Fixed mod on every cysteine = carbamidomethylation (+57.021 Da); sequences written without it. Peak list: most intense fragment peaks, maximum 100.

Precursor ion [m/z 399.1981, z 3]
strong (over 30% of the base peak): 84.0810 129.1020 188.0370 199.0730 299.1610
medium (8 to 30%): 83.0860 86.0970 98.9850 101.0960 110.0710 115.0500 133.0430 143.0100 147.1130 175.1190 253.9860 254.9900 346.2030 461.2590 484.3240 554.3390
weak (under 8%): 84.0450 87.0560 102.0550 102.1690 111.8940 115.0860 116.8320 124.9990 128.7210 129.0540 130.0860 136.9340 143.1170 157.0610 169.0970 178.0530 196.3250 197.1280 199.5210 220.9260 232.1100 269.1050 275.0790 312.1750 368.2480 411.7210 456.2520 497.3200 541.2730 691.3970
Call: GGCVMHGPKPR
Estimated confidence: 99%
Mods: only the fixed ones
Share of listed intensity explained: 26%
Neutral mass: 1194.572 Da
Order not fixed by the main ion series: P8-P10
Peaks accounted for:
84.0810: imm(K-17)
87.0560: a2
110.0710: imm(H)
115.0500: b2
133.0430: imm(C(cam))
175.1190: y1
275.0790: b3
346.2030: y6^2
411.7210: y7^2
461.2590: y8^2
497.3200: y4
541.2730: y9^2
554.3390: y5
691.3970: y6

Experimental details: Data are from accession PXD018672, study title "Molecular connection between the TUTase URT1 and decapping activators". The specimen is from Arabidopsis thaliana. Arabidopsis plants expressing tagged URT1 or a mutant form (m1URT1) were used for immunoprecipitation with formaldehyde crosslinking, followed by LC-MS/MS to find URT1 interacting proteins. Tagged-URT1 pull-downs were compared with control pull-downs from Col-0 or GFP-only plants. The digest was prepared with trypsin.